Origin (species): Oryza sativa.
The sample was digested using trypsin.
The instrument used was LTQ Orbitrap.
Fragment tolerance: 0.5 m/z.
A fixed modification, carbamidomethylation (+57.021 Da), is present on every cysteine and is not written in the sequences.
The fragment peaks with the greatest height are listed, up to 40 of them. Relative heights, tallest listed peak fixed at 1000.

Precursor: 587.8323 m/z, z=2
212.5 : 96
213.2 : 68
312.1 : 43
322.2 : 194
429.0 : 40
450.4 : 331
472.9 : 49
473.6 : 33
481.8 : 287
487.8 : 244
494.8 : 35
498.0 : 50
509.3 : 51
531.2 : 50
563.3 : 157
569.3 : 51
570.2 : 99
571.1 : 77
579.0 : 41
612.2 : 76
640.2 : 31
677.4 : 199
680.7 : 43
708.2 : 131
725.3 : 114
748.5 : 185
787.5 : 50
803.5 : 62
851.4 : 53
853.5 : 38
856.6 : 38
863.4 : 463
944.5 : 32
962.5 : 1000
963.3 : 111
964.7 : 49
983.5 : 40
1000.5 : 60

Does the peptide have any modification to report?
Negative.

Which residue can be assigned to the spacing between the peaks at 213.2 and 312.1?
The interval measures 98.9 and matches valine (V), residue mass 99.1.

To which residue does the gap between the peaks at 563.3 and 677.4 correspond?
Peak-to-peak difference 114.1; matches asparagine (N), residue mass 114.0.

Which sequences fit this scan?
  LVVDANIQFR (99%)

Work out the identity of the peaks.
m/z 322.2: y2
m/z 450.4: y3
m/z 563.3: y4
m/z 677.4: y5
m/z 748.5: y6
m/z 863.4: y7
m/z 962.5: y8
m/z 481.8: y8 2+
m/z 531.2: y9 2+
m/z 213.2: b2
m/z 312.1: b3
m/z 612.2: b6
m/z 725.3: b7
m/z 853.5: b8
m/z 1000.5: b9
m/z 944.5: y8-H2O
m/z 708.2: b7-NH3
m/z 983.5: b9-NH3
m/z 579.0: parent-H2O 2+
m/z 963.3: y8 M+1

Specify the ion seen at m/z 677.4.
For m/z 677.4, the assignment is y5: the last 5 residues (NIQFR), charge 1+.

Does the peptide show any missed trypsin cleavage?
Missed cleavages: none.

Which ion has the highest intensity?
The peak at m/z 962.5 is the ion y8, which here means the last 8 residues (VDANIQFR), charge 1+.

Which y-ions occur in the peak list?
y2, y3, y4, y5, y6, y7, y8 and y9.